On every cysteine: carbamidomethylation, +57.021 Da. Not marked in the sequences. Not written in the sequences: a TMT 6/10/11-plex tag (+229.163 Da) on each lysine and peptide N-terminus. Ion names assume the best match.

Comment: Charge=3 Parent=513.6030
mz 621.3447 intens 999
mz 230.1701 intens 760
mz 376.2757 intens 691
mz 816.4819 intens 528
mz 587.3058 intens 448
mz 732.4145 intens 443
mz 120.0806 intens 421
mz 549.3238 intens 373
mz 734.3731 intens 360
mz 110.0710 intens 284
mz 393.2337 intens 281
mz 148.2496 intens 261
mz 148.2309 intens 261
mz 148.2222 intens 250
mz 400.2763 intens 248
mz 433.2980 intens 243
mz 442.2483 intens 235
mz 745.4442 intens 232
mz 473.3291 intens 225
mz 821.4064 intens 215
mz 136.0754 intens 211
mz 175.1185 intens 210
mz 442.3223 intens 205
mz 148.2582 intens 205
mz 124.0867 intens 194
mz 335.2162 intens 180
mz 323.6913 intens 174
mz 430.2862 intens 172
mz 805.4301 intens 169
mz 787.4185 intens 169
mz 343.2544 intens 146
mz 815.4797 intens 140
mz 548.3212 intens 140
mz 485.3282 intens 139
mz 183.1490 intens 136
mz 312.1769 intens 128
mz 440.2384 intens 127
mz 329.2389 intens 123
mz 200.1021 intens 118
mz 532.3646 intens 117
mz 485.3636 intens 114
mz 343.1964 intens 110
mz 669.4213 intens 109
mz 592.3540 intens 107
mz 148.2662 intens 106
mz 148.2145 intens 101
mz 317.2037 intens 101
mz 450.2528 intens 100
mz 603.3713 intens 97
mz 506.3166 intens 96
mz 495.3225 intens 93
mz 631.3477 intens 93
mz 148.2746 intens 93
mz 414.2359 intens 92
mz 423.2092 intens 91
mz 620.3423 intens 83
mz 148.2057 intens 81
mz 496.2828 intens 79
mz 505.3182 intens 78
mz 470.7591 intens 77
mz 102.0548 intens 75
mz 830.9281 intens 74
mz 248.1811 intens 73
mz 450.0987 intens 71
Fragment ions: y1 +R 175.1185, y2 +H 312.1769, y3 +Q 440.2384, y4 +F 587.3058, y5 +F 734.3731, y6 +S 821.4064, b1 +Y 393.2337, b2 +L 506.3166, b3 +D 621.3447, b5 +PS 805.4301, y3-17 423.2092, b5-18 787.4185, imm H 110.0710, imm F 120.0806, imm Y 136.0754, whole tag 230.1701
Best match: YLDPSFFQHR
Confidence in the match: 99%
Not ruled out: none
Theoretical neutral mass: 1537.7881 Da; Precursor error: -0.6 ppm; Matched intensity: 38%; Bonds covered: 9 of 9; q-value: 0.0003; Order not fixed by the main ion series: none

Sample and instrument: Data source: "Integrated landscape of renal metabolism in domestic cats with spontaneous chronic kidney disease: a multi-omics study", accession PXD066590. Sample from Felis catus. Sample details: material: kidney medulla. Digested with trypsin. Recorded on Orbitrap Fusion Lumos.